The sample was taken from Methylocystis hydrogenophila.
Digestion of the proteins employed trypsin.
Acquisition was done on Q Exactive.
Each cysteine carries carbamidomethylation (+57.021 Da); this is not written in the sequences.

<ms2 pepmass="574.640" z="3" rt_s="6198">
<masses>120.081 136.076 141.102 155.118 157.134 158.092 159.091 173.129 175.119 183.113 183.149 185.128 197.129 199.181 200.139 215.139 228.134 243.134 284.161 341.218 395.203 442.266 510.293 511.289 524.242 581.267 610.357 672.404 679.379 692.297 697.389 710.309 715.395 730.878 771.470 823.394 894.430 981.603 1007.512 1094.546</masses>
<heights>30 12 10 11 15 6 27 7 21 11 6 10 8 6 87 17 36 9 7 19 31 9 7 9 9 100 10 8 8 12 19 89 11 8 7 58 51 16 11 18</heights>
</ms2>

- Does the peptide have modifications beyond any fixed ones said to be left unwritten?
  The answer is no.

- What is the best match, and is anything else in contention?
  NILTSVSIALEGEGYR
Confidence: 99%
Competing matches: none in contention

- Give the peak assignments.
  y5+ 581.267
y6+ 710.309
a2+ 200.139
y7+ 823.394
y8+ 894.430
b2+ 228.134
y3+ 395.203
y1+ 175.119
b7-H2O+ 697.389
b3+ 341.218
y10+ 1094.546
int. LT 215.139
int. IA-CO 157.134
y6-H2O+ 692.297
immonium Y 136.076
b7+ 715.395
y9+ 1007.512
int. IA 185.128
b6-H2O+ 610.357
b5-H2O+ 511.289
y4+ 524.242
int. LE 243.134
b4+ 442.266
int. LT-H2O 197.129
y1-NH3+ 158.092